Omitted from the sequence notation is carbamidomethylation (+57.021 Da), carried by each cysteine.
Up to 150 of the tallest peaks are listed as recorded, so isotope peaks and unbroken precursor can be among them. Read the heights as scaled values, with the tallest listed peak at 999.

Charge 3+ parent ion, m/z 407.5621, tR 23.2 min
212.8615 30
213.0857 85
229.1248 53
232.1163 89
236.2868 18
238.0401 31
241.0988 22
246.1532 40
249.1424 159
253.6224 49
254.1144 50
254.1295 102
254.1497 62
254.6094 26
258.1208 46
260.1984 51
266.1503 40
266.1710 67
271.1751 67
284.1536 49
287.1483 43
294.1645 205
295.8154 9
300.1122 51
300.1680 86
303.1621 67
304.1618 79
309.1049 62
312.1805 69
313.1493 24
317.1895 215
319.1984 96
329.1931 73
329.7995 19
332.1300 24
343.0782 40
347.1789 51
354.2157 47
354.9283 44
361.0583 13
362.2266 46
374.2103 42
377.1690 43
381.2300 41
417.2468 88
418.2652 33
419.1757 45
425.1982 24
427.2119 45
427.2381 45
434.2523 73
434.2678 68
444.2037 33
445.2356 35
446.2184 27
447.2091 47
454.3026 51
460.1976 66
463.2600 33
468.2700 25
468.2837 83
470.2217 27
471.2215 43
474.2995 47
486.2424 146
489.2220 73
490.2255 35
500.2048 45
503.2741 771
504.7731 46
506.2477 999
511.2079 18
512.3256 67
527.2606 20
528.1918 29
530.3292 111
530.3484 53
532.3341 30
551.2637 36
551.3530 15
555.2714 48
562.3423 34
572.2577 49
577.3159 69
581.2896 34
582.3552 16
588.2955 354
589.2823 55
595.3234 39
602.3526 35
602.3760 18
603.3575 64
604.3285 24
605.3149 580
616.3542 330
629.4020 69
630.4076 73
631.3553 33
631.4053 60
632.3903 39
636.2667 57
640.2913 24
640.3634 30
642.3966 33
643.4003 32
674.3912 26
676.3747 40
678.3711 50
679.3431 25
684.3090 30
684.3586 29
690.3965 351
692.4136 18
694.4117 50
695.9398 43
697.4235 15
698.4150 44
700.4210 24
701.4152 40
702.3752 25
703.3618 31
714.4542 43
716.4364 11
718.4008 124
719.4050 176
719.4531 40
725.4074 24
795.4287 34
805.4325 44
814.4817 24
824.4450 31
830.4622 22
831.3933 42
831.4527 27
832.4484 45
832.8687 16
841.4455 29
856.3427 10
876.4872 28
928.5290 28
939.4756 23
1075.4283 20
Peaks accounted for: 246.1532 y2, 317.1895 y3, 503.2741 y4, 616.3542 y5, 830.4622 y7, 294.1645 b2, 506.2477 b4, 253.6224 b4^2, 605.3149 b5, 303.1621 b5^2, 718.4008 b6, 229.1248 y2-17, 300.1680 y3-17, 486.2424 y4-17, 489.2220 b4-17, 588.2955 b5-17, 266.1710 a2, 577.3159 a5, 213.0857 int(PD), 258.1208 int(WA), 490.2255 b4-17 iso1
Putative peptide: RHPDVLWAAR - 98%
Elemental formula: C55H85N19O13; Precursor error: +5.8 ppm; Backbone bonds with an ion: 7 of 9; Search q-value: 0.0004; Source protein: 16S rRNA m5C methyltransferase RsmB (rsmB, A0A0H3C582); Location: 318-327; Organism: Caulobacter vibrioides; Order not fixed by the main ion series: R1-H2, A9-R10

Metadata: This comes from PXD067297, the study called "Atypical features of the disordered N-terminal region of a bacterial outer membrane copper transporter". Sample source (organism): Caulobacter vibrioides NA1000. Sample conditions: strain: NA1000; medium: PYE. Protease for the digest: trypsin. Recorded on timsTOF Pro.